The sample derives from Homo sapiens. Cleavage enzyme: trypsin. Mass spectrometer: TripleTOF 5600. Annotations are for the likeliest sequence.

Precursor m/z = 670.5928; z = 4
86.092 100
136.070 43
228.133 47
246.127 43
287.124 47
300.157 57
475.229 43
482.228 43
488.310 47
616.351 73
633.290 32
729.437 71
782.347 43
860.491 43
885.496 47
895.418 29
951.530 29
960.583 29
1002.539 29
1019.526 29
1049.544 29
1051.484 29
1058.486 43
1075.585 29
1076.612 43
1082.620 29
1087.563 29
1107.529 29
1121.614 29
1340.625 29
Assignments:
616.35: b5
729.44: b6
1075.59: y9
1087.56: b10
Possible sequences:
#1 RLFAQLAGDDMEVSATELMNILNK (weak, 60%)
#2 none of these (weak, 40%)